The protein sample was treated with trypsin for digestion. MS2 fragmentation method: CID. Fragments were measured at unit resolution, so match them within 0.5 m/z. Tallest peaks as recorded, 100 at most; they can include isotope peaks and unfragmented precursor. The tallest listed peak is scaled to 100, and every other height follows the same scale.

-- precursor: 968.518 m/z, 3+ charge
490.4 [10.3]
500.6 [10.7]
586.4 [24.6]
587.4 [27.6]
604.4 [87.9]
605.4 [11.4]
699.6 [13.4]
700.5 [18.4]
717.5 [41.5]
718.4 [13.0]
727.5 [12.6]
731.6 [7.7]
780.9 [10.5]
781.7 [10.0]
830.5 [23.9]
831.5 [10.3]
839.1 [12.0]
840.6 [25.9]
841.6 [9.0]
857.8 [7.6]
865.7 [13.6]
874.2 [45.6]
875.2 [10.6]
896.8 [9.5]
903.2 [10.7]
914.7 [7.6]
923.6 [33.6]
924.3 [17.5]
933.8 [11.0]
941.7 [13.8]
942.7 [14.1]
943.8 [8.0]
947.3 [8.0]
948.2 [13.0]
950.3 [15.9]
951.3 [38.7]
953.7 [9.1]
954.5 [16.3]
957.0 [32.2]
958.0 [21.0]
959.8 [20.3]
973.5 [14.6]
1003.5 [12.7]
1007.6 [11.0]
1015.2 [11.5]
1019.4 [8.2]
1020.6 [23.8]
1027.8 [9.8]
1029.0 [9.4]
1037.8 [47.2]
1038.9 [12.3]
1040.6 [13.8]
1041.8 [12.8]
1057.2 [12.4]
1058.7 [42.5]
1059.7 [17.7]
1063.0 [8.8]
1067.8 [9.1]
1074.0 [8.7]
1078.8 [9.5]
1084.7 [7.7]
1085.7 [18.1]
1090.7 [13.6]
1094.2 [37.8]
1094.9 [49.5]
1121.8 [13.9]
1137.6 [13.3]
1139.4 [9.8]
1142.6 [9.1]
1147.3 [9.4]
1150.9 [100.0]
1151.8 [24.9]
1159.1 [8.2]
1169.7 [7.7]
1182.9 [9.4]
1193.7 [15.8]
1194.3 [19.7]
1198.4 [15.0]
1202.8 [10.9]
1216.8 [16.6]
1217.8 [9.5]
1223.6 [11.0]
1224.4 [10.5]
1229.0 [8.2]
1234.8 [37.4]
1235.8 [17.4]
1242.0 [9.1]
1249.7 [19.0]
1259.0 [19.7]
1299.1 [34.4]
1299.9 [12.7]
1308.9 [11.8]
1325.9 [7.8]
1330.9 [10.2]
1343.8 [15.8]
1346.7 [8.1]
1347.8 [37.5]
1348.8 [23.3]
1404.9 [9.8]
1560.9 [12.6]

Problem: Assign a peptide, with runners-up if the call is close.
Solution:
- LSSLVNQDYTIIGGVDAVVEILNTVDR, 99%

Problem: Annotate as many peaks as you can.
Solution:
y4	490.4
y5-H2O or a6	586.4
y5-NH3	587.4
y5	604.4
y5 isotope	605.4
y6-NH3	700.5
y6	717.5
y6 isotope	718.4
b14^2+	731.6
y7	830.5
y7 isotope	831.5
b17^2+	874.2
b18-H2O^2+	914.7
b18^2+	923.6
y8	959.8
b9-NH3	1003.5
b9	1020.6
b20^2+	1037.8
y9	1058.7
y9 isotope	1059.7
b21^2+	1094.2
b22^2+	1150.9
y22^2+	1202.8
b11	1234.8
b11 isotope	1235.8
y24^2+	1308.9
y12-H2O	1325.9
y12	1343.8
b12	1347.8
b12 isotope	1348.8
b13	1404.9
b15	1560.9